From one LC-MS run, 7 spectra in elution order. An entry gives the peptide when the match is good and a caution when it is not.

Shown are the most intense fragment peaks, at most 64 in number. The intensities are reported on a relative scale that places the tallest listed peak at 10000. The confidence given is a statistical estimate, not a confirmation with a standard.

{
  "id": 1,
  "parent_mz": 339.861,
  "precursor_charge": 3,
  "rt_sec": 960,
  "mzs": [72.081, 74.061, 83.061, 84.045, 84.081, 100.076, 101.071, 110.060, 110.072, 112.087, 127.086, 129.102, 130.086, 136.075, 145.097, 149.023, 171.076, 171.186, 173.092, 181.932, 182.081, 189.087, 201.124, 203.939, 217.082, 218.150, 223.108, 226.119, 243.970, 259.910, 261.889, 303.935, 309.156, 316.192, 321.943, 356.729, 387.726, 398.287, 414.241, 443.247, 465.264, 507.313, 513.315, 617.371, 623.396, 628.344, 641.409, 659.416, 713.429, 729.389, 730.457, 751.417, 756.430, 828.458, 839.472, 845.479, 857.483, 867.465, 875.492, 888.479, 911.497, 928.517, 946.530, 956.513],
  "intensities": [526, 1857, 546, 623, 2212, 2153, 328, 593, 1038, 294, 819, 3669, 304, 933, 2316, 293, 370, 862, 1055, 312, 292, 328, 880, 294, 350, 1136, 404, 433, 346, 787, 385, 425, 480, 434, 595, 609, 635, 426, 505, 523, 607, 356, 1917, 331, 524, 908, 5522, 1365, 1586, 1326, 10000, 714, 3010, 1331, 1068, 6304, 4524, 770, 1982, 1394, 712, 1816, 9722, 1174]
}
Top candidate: ATDLRKDKA (high, 95%)
Elemental formula: C42H76N14O15
Share of listed intensity explained: 51%
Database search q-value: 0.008
Measured neutral mass: 1016.561 Da
Labelled peaks: [(74.061, "Imm-T"), (84.081, "Imm-K-NH3"), (112.087, "Imm-R-NH3"), (145.097, "a2"), (173.092, "b2"), (189.087, "int TD-CO"), (201.124, "y2-NH3"), (217.082, "int TD"), (218.150, "y2"), (356.729, "y6-H2O^2+"), (398.287, "int LRK"), (414.241, "y7-H2O^2+"), (513.315, "int DLRK"), (617.371, "y5"), (713.429, "y6-NH3"), (730.457, "y6"), (828.458, "y7-NH3"), (845.479, "y7"), (911.497, "b8-NH3"), (928.517, "b8"), (946.530, "y8")]

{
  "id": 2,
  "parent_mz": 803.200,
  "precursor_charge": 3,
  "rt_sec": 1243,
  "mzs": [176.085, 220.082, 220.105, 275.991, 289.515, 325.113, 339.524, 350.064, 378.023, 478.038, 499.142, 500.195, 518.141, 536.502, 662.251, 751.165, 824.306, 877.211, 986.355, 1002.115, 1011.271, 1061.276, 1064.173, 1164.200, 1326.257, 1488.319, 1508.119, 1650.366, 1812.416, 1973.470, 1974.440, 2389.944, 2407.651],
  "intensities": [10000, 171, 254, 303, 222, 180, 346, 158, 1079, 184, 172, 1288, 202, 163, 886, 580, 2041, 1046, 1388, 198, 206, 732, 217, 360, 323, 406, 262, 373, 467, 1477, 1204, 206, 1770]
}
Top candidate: no peptide assigned
Measured neutral mass: 2406.578 Da

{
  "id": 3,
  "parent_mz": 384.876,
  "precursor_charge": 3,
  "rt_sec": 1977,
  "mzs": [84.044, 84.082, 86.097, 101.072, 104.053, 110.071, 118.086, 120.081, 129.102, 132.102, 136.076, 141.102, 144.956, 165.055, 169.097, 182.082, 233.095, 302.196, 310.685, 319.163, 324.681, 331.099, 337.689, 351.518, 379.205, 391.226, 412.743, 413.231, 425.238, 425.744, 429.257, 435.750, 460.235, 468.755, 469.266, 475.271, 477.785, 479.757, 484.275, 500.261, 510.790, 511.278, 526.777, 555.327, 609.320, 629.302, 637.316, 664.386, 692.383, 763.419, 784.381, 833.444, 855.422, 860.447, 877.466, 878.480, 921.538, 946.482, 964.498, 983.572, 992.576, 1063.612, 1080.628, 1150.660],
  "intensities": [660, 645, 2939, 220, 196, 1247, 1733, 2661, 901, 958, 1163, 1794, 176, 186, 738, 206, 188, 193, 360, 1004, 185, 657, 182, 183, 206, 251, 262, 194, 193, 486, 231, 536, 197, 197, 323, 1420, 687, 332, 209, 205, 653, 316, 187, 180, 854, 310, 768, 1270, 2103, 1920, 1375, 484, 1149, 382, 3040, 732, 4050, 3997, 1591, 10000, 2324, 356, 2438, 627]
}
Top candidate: TPRLSHANSAV (high, 95%)
Elemental formula: C48H81N17O16
Share of listed intensity explained: 32%
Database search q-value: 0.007
Measured neutral mass: 1151.606 Da
Labelled peaks: [(86.097, "Imm-L/I"), (110.071, "Imm-H"), (118.086, "y1"), (337.689, "b6-H2O^2+"), (379.205, "parent-NH3^3+"), (468.755, "y9-H2O^2+"), (555.327, "b5"), (664.386, "a6"), (692.383, "b6"), (763.419, "b7"), (860.447, "b8-NH3"), (877.466, "b8"), (946.482, "b9-H2O"), (964.498, "b9")]

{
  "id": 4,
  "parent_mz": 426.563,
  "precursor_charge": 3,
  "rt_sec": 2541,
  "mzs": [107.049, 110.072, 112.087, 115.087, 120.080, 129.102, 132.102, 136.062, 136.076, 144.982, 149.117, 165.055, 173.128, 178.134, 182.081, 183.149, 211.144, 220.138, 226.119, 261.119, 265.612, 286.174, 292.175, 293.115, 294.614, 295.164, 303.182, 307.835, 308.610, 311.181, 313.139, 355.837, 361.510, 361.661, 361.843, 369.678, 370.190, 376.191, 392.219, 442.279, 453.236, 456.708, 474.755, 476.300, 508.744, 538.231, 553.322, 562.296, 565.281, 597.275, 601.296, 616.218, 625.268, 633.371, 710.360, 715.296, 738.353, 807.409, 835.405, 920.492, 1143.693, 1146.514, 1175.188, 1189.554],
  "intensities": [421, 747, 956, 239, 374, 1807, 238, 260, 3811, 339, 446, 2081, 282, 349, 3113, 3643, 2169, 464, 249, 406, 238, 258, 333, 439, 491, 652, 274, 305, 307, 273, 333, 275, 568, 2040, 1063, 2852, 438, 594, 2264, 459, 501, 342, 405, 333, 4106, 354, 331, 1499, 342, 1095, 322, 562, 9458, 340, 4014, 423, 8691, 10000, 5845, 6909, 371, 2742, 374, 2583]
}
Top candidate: not identified
Measured neutral mass: 1276.667 Da

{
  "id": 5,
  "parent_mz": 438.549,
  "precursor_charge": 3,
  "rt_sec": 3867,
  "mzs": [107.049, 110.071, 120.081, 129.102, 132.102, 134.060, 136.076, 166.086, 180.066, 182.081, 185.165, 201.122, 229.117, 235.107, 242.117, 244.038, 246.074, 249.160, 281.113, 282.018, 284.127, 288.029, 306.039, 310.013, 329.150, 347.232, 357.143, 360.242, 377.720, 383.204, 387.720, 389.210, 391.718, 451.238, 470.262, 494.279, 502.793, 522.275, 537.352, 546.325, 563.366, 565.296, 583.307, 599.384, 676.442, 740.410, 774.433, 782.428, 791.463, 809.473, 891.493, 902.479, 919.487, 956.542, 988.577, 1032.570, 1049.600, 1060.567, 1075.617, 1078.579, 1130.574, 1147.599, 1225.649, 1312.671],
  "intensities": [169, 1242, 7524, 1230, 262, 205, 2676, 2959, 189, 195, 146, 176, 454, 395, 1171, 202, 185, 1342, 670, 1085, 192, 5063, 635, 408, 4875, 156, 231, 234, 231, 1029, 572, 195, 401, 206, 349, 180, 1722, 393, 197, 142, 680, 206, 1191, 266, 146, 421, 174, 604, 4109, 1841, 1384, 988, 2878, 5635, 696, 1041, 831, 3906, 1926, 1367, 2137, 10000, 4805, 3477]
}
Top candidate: unidentified
Measured neutral mass: 1312.625 Da

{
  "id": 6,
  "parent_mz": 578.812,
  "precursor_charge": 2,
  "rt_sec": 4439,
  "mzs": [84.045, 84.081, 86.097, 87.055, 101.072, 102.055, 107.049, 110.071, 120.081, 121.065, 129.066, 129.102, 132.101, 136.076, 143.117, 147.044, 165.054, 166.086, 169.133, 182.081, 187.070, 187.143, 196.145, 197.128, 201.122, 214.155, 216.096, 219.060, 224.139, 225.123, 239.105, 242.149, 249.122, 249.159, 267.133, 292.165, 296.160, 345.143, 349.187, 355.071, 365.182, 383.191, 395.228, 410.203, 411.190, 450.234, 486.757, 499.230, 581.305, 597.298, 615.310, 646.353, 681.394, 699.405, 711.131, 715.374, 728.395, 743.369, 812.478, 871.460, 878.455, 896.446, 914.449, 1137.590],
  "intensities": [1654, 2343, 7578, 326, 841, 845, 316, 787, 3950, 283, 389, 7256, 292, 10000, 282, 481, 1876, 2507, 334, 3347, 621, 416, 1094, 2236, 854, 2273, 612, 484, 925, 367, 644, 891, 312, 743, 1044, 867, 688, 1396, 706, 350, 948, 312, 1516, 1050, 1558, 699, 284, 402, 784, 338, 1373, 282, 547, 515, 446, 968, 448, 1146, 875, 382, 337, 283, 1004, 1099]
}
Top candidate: not identified
Measured neutral mass: 1155.609 Da

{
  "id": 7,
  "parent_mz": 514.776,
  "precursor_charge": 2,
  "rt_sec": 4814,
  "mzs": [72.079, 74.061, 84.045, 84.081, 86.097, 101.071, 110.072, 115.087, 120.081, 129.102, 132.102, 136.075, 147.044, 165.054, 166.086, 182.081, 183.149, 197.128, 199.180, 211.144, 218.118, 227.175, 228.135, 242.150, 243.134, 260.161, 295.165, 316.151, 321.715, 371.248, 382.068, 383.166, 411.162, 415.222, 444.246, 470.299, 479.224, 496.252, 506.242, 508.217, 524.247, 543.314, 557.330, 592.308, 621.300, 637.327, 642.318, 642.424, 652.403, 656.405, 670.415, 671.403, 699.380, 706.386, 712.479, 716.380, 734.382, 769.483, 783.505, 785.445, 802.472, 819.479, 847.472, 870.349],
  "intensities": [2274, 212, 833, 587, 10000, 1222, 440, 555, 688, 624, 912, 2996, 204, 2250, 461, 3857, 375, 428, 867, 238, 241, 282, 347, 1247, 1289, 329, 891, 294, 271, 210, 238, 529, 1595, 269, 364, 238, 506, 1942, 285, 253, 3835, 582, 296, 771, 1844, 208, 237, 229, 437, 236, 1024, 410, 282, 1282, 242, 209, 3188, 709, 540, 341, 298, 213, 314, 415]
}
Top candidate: none found
Measured neutral mass: 1027.537 Da

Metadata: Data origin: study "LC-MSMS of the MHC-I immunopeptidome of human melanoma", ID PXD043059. The specimen is from Homo sapiens. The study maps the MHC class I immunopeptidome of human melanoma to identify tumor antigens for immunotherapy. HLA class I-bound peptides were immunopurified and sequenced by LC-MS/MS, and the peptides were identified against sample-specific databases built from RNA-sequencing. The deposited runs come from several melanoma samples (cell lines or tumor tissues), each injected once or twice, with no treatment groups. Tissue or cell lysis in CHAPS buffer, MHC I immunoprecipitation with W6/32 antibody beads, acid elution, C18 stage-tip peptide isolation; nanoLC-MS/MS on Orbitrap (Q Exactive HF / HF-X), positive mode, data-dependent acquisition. Experimental condition: extract: MHC class I immunoprecipitated peptides. No protease digestion was performed before the peptides were measured.